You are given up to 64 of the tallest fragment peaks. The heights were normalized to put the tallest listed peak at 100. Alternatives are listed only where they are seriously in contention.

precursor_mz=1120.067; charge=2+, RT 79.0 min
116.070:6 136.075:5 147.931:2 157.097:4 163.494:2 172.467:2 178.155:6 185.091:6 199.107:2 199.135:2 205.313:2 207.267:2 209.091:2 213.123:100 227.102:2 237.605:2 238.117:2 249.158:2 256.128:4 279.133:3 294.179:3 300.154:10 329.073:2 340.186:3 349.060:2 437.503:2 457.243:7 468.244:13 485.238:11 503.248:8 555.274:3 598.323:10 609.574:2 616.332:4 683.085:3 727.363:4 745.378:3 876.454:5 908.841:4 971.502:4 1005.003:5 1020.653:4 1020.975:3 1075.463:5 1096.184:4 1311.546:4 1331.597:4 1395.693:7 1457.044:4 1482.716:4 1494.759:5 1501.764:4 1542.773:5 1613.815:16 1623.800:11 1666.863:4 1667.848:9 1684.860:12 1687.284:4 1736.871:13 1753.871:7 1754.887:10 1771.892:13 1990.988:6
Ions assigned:
213.123 y2
1613.815 b13
468.244 y5
1736.871 y16
1771.892 b15
1684.860 b14
1623.800 y15
485.238 b4-H2O
1754.887 b15-H2O isotope
300.154 y3
598.323 b5-H2O
1667.848 b14-NH3
503.248 b4
1753.871 b15-H2O
1395.693 y13
116.070 y1
185.091 int(SP)
876.454 y9
1005.003 b18-H2O++
1494.759 y14
136.075 Y immonium
616.332 b5
157.097 int(SP-CO)
1666.863 b14-H2O
256.128 int(ASP)
1482.716 b12-H2O
727.363 b6-H2O
745.378 b6
555.274 y6
340.186 b3
238.117 int(ASP-H2O)
209.091 b2-H2O
199.107 a2
227.102 b2
Candidate: EPLYIEVDQIYHLASPASPP, very strong
Calculated monoisotopic mass: 2238.1208 Da | Backbone bonds with an ion: 13 of 19 | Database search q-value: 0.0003 | Protein's organism: Bos taurus | Measured neutral mass: 2238.119 Da | Residues the ladder does not order: E1-P2, D8-Y11, H12-L13, P16-A17

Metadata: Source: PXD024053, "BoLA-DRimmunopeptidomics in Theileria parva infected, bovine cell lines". Species of origin: Bos taurus. A protease was not used on the sample before the peptides were measured.